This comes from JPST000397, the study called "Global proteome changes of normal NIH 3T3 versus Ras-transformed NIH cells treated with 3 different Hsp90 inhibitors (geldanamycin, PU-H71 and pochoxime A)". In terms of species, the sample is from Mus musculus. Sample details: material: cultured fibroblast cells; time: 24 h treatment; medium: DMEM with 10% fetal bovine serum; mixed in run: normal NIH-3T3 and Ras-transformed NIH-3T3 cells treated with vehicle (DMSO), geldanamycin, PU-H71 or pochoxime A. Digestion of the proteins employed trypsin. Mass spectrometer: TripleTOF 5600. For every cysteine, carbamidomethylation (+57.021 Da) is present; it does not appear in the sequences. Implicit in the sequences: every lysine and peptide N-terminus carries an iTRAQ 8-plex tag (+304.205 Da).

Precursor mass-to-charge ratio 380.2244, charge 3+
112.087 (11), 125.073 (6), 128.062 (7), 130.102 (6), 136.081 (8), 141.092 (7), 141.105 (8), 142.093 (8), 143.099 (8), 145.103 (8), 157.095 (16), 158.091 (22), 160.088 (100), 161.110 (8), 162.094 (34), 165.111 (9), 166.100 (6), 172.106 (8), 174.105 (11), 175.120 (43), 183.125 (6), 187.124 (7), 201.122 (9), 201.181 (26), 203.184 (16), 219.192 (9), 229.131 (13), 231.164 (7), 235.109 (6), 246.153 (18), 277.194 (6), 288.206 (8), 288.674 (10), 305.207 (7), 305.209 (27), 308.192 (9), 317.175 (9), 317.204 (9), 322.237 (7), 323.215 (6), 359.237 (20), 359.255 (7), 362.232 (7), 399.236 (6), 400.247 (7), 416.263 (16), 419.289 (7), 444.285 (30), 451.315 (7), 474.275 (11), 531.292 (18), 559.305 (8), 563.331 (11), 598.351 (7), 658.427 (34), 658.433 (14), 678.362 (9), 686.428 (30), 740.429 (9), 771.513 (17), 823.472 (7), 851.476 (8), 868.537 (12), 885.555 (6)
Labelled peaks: 175.12 [y1+], 246.15 [y2+], 359.24 [y3+], 416.26 [y4+], 563.33 [y5+], 678.36 [y6+], 158.09 [y1-NH3+], 229.13 [y2-NH3+], 399.24 [y4-NH3+], 112.09 [immonium R-NH3]
Putative IDs:
* VGDFGLAR: 99%
PTMs: only the fixed ones | Formula: C44[13C]7H83N14[15N]O14 | Theoretical neutral mass: 1137.6449 Da | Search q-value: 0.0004 | Precursor neutral mass: 1137.651 Da